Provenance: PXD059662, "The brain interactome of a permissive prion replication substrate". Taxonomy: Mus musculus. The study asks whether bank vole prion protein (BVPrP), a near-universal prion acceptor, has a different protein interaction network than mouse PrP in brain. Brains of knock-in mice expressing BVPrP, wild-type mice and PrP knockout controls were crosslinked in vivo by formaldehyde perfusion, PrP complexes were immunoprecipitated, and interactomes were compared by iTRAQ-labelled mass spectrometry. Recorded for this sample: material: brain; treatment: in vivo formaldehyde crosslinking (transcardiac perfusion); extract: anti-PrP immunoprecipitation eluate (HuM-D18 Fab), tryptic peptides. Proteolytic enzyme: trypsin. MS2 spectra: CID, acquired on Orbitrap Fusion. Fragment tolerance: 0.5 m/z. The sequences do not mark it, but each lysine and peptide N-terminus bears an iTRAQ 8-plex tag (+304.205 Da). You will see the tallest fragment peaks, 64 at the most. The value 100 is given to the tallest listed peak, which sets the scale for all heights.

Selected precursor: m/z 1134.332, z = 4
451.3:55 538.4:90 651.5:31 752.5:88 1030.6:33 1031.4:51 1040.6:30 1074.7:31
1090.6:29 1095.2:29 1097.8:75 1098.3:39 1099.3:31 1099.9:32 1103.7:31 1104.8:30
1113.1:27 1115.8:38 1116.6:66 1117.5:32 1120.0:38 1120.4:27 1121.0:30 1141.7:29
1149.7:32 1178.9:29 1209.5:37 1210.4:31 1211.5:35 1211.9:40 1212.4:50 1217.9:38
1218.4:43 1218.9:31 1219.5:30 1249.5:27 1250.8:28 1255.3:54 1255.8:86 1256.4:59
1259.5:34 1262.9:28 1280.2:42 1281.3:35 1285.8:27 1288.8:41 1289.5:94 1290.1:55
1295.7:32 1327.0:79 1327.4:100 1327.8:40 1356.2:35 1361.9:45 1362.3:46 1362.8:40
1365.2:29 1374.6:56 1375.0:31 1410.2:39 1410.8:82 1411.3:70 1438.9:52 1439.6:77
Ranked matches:
1. VDN(deam)ALQSGNSQESVTEQDSKDSTYSLSSTLTLSK isolated at M+1, long shot, 25%
2. VDNALQSGNSQESVTEQ(deam)DSKDSTYSLSSTLTLSK isolated at M+1, long shot, 10%
3. VDN(deam)ALQSGNSQESVTEQ(deam)DSKDSTYSLSSTLTLSK, long shot, 5%
4. another sequence or form, toss-up, 60%
Observed mass: 4533.299 Da (M+1 peak)
Fragment ions for the leading candidate:
451.3:55(y1) 538.4:90(y2) 651.5:31(y3) 752.5:88(y4) 1030.6:33(?) 1031.4:51(?) 1040.6:30(?) 1074.7:31(?)
1090.6:29(b8) 1095.2:29(?) 1097.8:75(?) 1098.3:39(?) 1099.3:31(?) 1099.9:32(?) 1103.7:31(?) 1104.8:30(?)
1113.1:27(?) 1115.8:38(?) 1116.6:66(?) 1117.5:32(?) 1120.0:38(?) 1120.4:27(y15 2+) 1121.0:30(?) 1141.7:29(?)
1149.7:32(?) 1178.9:29(?) 1209.5:37(?) 1210.4:31(?) 1211.5:35(?) 1211.9:40(?) 1212.4:50(?) 1217.9:38(?)
1218.4:43(?) 1218.9:31(?) 1219.5:30(?) 1249.5:27(?) 1250.8:28(?) 1255.3:54(?) 1255.8:86(?) 1256.4:59(?)
1259.5:34(?) 1262.9:28(?) 1280.2:42(?) 1281.3:35(?) 1285.8:27(?) 1288.8:41(?) 1289.5:94(?) 1290.1:55(?)
1295.7:32(?) 1327.0:79(?) 1327.4:100(?) 1327.8:40(?) 1356.2:35(?) 1361.9:45(?) 1362.3:46(?) 1362.8:40(?)
1365.2:29(?) 1374.6:56(?) 1375.0:31(?) 1410.2:39(?) 1410.8:82(?) 1411.3:70(?) 1438.9:52(?) 1439.6:77(?)